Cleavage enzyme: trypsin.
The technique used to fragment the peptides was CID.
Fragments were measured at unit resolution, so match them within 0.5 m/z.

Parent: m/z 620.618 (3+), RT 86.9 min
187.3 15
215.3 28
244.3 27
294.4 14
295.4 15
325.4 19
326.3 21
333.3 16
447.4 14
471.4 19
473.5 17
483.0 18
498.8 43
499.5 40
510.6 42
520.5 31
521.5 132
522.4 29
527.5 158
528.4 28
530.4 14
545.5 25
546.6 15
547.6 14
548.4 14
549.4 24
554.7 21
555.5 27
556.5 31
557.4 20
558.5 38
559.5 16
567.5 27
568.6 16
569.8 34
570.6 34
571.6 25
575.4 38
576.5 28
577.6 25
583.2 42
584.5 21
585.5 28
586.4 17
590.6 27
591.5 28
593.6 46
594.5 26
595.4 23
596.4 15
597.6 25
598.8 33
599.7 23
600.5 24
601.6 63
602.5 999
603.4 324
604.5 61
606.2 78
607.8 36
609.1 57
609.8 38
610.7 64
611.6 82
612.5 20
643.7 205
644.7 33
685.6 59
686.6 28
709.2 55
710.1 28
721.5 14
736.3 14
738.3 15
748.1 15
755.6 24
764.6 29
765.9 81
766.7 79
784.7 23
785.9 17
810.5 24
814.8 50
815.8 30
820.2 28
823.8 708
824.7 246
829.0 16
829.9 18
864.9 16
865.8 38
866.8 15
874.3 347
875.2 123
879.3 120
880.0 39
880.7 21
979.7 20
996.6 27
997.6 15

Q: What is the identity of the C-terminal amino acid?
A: K, lysine.

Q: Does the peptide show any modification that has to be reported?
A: Yes, it has propionamide on C7.

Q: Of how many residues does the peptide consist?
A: The peptide is 16 residues long.

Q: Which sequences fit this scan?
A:
  ITDNMFC(pam)AGYKPDEGK | strong

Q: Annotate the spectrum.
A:
ion	m/z
y11^2	643.7
y13^2 +NM	765.9
y14^2 +D	823.8
y15^2 +T	874.3
b2 +IT	215.3
b5 +DNM	575.4
b7-NH3	879.3

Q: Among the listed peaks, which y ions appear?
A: y11, y13, y14 and y15.